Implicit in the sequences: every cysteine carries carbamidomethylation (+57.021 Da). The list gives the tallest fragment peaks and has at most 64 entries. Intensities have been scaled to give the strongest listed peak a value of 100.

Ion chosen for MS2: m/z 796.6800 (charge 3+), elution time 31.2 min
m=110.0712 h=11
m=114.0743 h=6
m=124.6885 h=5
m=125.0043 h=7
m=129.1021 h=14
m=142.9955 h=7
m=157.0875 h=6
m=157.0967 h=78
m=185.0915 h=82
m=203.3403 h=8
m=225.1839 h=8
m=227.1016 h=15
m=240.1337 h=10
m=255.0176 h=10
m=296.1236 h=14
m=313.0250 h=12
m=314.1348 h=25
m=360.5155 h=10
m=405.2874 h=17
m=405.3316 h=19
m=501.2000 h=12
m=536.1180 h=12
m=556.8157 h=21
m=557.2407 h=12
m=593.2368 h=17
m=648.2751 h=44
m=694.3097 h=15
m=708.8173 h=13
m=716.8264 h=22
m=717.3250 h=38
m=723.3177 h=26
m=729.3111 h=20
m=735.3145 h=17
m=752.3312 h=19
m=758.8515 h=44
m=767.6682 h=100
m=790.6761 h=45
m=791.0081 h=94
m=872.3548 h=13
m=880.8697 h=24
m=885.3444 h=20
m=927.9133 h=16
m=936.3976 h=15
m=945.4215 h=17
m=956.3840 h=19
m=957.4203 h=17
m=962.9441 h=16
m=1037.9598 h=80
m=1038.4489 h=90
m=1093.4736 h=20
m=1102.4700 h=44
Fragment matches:
y5	593.24
y7	885.34
y8	956.38
y13^2	758.85
y18^2	1037.96
y19^2	1102.47
y19^3	735.31
y20^3	767.67
b2	185.09
b3	314.13
b13^2	716.83
b14^2	752.33
y16-NH3^2	936.40
y19-H2O^2	1093.47
b3-H2O	296.12
a2	157.10
prec-H2O^3	790.68
prec-NH3^3	791.01
PE internal	227.10
imm(H)	110.07
b13^2 isotope	717.33
Possible sequences:
  SPEGEQEDRPGLHAYEKEDSD (highly likely, 90%)
Molecular formula: C98H146N28O42
Theoretical neutral mass: 2387.0149 Da
Error: +1.4 ppm
Share of listed intensity explained: 62%
Protein's organism: Homo sapiens
Measured neutral mass: 2387.018 Da
Residues whose order the peaks leave open: G4-D8, R9-H13, Y15-E16, K17-D21

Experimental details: The analysed material came from Homo sapiens. Precursors were fragmented using HCD.